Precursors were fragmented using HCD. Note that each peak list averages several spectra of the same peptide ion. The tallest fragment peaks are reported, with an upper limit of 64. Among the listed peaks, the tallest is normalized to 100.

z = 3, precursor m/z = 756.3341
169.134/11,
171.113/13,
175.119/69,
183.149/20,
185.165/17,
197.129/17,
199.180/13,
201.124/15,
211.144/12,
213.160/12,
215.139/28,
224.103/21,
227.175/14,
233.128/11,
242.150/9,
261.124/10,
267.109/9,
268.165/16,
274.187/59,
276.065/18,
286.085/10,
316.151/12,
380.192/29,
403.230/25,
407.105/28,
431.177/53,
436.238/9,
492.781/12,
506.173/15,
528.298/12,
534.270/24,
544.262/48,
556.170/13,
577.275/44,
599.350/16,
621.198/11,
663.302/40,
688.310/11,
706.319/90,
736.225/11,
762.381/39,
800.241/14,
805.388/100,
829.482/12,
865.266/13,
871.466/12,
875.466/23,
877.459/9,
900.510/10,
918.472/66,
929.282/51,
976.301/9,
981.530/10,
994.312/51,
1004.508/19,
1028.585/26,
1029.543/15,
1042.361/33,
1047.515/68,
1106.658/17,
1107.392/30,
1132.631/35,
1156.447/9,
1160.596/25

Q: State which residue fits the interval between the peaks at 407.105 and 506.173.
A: The residue mass of valine (V) is 99.068, which matches the gap of 99.068.

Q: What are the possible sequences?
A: C[+57.0215]DMVDDEELLELVEM[+43.0058]EVR [high, 99%]

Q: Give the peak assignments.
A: 175.12 -> y1, 185.17 -> internal LV-CO, 199.18 -> internal LL-CO, 213.16 -> internal LV, 227.18 -> internal LL, 274.19 -> y2, 276.07 -> b2, 403.23 -> y3, 407.11 -> b3, 506.17 -> b4, 577.28 -> y4, 621.20 -> b5, 688.31 -> y5-H2O, 706.32 -> y5, 736.23 -> b6, 805.39 -> y6, 865.27 -> b7, 918.47 -> y7, 976.30 -> b8-H2O, 994.31 -> b8, 1047.52 -> y8, 1107.39 -> b9, 1160.60 -> y9

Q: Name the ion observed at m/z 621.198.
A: The peak at m/z 621.198 is assigned to b5, which represents the first 5 residues (CDMVD), charge 1+.